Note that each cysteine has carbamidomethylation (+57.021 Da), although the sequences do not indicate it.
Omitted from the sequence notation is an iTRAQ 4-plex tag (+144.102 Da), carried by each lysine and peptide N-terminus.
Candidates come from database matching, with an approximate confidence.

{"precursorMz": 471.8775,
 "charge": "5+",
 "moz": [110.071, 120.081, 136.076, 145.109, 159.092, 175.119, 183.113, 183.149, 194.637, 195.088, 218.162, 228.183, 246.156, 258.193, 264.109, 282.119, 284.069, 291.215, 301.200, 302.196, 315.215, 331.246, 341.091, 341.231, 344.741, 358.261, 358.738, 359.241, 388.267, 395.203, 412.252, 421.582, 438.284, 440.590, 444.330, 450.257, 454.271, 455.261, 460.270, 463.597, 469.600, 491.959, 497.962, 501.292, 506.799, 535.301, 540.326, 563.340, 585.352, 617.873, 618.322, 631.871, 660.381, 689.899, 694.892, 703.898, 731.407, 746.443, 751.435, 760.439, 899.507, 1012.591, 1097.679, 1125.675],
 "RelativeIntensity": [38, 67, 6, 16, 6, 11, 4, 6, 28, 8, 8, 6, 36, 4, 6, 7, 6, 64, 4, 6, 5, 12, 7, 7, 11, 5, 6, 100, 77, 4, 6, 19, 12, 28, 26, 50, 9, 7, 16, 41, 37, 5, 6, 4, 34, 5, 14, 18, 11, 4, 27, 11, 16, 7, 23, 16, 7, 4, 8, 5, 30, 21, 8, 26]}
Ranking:
1. LRGEALDLLHGSLFLSTPK - 0.98
Modifications: only the fixed ones
Theoretical neutral mass: 2354.3566 Da
Mass error: -2.3 ppm
Source protein: L-lactate dehydrogenase C chain (Ldhc, P00342)
Measured neutral mass: 2354.351 Da
Residues the ladder does not order: R2-D7, F14-T17
Peaks accounted for: 291.215 is y1, 388.267 is y2, 194.637 is y2++, 258.193 is b1, 899.507 is b7, 450.257 is b7++, 1012.591 is b8, 506.799 is b8++, 1125.675 is b9, 563.340 is b9++, 631.871 is b10++, 421.582 is b10+++, 660.381 is b11++, 440.590 is b11+++, 703.898 is b12++, 469.600 is b12+++, 760.439 is b13++, 694.892 is b12-H2O++, 751.435 is b13-H2O++, 1097.679 is a9, 195.088 is int. HG, 264.109 is int. HGS-H2O, 282.119 is int. HGS, 395.203 is int. LHGS, 110.071 is immonium H, 120.081 is immonium F, 145.109 is whole tag

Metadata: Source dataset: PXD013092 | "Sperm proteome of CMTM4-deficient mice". The sample analysed here came from Mus musculus. The digest was prepared with trypsin. MS used: Q Exactive.